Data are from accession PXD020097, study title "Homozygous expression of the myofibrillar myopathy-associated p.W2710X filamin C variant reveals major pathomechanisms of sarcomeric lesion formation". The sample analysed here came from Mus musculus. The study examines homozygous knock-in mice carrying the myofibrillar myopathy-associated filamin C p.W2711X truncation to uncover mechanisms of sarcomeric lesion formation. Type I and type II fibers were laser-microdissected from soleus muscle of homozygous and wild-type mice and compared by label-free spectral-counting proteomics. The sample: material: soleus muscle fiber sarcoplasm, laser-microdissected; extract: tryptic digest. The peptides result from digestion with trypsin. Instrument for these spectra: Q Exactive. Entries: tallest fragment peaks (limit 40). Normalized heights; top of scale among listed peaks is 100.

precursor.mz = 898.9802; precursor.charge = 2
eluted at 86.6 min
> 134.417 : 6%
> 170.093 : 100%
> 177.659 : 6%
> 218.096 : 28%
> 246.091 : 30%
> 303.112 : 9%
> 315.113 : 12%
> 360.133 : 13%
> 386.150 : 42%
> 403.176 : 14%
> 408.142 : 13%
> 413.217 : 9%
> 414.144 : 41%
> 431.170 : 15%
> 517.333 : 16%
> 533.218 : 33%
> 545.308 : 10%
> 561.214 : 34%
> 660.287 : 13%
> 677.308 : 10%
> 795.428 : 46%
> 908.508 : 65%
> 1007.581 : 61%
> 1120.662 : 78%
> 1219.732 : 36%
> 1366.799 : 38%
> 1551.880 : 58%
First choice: GM[+57.0215]GGAFVLVLYDEIKK 50%; alternatively [+57.0215]-GMGGAFVLVLYDEIKK 10%
The doubt is over which residue is modified.
Measured neutral mass: 1795.946 Da
Identified fragments, taking the likeliest candidate:
218.096 → a(2)
246.091 → b(2)
303.112 → b(3)
360.133 → b(4)
403.176 → a(5)
408.142 → int(YDE)
431.170 → b(5)
517.333 → y(4)
677.308 → b(7)
795.428 → y(6)
908.508 → y(7)
1007.581 → y(8)
1120.662 → y(9)
1219.732 → y(10)
1366.799 → y(11)
1551.880 → y(14)